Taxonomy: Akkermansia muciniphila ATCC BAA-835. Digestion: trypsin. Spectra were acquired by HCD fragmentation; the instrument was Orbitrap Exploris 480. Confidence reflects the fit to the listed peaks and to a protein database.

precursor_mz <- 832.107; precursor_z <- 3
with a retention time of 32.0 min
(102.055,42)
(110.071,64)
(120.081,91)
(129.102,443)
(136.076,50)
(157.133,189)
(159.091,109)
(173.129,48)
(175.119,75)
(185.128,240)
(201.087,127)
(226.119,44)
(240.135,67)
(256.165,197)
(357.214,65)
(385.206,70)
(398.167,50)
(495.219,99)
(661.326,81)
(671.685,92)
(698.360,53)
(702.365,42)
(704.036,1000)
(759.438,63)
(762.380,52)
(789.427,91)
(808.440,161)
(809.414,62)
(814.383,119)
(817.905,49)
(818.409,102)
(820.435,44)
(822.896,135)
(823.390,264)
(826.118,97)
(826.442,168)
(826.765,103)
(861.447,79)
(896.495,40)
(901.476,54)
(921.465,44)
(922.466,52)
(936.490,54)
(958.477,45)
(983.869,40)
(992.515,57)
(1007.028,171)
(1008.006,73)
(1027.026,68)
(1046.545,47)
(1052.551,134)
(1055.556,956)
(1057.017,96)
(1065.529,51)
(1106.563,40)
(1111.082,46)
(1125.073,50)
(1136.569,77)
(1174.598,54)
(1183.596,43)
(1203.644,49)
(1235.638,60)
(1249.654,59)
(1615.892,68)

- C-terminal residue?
  R, that is, arginine.

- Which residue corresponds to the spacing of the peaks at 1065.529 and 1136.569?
  Gap of 71.040 observed, consistent with residue mass 71.037 for alanine (A).

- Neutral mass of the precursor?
  2493.299 Da, obtained as 3 × (m/z − 1.00728).

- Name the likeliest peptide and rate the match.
  AIAEPPDGQPVAVIAEFKQSSPSR (prob. 99%)

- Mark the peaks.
  102.055,immonium E
120.081,immonium F
157.133,a2+
175.119,y1+
185.128,b2+
256.165,b3+
357.214,a4+
385.206,b4+
398.167,internal PDGQ
495.219,internal PPDGQ
661.326,y6+
789.427,y7+
808.440,y15++
936.490,y8+
958.477,b10-H2O+
1007.028,y19++
1046.545,y20-H2O++
1055.556,y20++
1065.529,y9+
1111.082,y21-H2O++
1136.569,y10+
1249.654,y11+
1615.892,y15+

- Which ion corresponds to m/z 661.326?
  m/z 661.326 is identified as y6+, representing the last 6 residues (QSSPSR), charge 1+.